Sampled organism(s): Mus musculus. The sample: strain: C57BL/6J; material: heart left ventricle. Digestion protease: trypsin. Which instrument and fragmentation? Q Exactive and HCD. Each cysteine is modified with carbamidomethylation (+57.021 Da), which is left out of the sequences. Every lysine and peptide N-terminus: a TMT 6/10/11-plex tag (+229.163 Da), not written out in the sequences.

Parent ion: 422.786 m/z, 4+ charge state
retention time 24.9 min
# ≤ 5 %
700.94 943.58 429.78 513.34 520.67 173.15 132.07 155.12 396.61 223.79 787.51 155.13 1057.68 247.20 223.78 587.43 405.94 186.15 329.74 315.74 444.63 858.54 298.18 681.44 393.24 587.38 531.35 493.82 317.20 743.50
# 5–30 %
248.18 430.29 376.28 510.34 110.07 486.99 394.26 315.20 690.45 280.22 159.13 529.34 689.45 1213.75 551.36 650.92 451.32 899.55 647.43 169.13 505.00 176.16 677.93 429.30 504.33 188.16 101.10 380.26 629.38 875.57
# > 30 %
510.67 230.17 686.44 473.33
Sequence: KAEAKPK [0.99]
Theoretical neutral mass: 1687.1168 Da
Cleavages seen: 6 of 6
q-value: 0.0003
Protein's organism: Mus musculus
Residues the ladder does not order: none
Explained peaks: cleaved tag at 230.17, b(2) 2+ at 329.74, y(1) at 376.28, b(3) 2+ at 394.26, b(5) 3+ at 405.94, b(4) 2+ at 429.78, y(4) 2+ at 451.32, y(2) at 473.33, y(6) 2+ at 551.36, b(1) at 587.43, b(3) at 787.51, b(4) at 858.54